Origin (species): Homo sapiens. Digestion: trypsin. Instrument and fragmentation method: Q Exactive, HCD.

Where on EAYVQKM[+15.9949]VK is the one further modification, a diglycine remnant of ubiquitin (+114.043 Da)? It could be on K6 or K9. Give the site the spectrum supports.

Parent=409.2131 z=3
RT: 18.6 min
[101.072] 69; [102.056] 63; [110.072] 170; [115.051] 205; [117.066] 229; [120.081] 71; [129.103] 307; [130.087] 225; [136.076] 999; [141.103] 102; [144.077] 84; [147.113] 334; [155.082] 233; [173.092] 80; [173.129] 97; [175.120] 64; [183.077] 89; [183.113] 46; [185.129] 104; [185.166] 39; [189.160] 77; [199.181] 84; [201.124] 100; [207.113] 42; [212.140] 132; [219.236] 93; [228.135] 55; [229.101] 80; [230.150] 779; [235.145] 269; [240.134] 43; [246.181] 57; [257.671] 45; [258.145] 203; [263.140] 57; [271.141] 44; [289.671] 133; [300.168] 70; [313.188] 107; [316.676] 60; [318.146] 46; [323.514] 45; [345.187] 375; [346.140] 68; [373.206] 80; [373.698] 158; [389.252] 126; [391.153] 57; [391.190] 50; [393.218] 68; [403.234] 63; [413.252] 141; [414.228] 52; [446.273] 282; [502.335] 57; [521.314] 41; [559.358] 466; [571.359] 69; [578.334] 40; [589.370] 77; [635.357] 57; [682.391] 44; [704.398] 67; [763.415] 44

Judged by y_1 at 147.113, y_2 at 246.181 and y_3 at 393.218, the fit is to K6 and not to K9. The answer is K6, corresponding to EAYVQK[+114.0429]M[+15.9949]VK.

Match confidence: 99%
Identified fragments:
m/z 136.076: immonium Y
m/z 147.113: y_1
m/z 129.103: y_1-H2O
m/z 130.087: y_1-NH3
m/z 373.698: y_5-NH3 2+
m/z 183.077: b_2-H2O
m/z 173.092: a_2
m/z 101.072: immonium Q
m/z 571.359: y_4-CH4SO
m/z 393.218: y_3
m/z 346.140: b_3-H2O
m/z 102.056: a_1
m/z 246.181: y_2
m/z 635.357: y_4
m/z 763.415: y_5